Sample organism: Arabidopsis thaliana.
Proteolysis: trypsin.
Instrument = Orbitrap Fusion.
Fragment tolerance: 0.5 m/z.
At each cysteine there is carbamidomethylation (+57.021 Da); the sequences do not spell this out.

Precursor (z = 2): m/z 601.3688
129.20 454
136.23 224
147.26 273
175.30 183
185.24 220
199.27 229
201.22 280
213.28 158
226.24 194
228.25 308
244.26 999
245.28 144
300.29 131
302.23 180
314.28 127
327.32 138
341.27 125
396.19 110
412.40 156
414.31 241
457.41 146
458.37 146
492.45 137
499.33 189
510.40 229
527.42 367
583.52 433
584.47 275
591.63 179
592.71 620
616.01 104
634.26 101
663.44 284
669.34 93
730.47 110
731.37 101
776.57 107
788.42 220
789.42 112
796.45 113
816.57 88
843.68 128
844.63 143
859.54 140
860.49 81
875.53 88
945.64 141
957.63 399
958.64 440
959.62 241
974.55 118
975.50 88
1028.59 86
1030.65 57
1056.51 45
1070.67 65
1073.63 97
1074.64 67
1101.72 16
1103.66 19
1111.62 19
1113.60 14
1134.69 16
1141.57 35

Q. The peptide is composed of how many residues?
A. Residues: 11.

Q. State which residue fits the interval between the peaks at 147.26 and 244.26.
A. The difference is 97.00, which corresponds to proline (P), residue mass 97.05.

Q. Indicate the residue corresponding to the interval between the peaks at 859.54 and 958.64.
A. The residue mass of valine (V) is 99.07, which matches the gap of 99.10.

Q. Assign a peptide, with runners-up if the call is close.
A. KQGLLATFVPK
Estimated probability: 0.98
Other candidates: -

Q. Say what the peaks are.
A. y2 (244.26), precursor-H2O++ (592.71), y1-H2O (129.20), b9 (958.64), y1 (147.26), b9 isotope (959.62), y2-H2O (226.24), y5 (591.63), y9 (945.64), b8 (859.54), b3 (314.28), y10 (1073.63), b8 isotope (860.49), y10 isotope (1074.64), y10-NH3 (1056.51)

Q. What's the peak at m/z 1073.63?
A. m/z 1073.63 is assigned as y10, that is, the last 10 residues (QGLLATFVPK), charge 1+.

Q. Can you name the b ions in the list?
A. b3, b8 and b9.